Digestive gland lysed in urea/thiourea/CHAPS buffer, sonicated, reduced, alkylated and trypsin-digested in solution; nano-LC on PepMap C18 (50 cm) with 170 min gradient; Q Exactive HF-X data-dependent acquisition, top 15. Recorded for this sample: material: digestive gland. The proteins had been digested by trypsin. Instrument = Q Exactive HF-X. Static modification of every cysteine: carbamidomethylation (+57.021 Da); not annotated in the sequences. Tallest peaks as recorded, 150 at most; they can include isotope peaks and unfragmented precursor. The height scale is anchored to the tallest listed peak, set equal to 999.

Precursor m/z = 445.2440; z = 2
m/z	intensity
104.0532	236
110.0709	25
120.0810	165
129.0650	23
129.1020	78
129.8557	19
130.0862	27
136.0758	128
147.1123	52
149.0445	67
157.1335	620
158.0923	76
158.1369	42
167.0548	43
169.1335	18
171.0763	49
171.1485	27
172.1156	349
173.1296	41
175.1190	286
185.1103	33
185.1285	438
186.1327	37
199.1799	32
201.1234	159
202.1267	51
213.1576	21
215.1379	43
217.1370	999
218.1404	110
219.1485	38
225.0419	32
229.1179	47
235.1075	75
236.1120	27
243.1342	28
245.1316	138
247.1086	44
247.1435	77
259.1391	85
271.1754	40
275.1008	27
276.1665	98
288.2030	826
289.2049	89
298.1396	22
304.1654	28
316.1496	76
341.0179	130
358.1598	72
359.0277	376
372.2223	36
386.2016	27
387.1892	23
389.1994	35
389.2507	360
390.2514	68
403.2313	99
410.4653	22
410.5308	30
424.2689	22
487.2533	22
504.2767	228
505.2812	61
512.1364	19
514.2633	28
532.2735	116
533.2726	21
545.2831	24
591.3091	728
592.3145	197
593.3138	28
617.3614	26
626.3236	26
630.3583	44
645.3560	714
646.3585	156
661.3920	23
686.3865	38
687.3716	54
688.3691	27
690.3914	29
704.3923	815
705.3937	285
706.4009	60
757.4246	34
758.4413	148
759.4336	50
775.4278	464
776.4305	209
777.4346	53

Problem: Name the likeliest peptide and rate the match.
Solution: MILEDLR
Estimated probability: 99%

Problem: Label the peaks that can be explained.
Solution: 104.05 = imm M, 158.09 = y1-NH3, 175.12 = y1, 217.14 = a2, 218.14 = a2+i, 245.13 = b2, 271.18 = y2-NH3, 288.20 = y2, 289.20 = y2+i, 358.16 = internal-LED, 386.20 = y3-NH3, 403.23 = y3, 487.25 = b4, 514.26 = y4-H2O, 532.27 = y4, 533.27 = y4+i, 645.36 = y5, 646.36 = y5+i, 758.44 = y6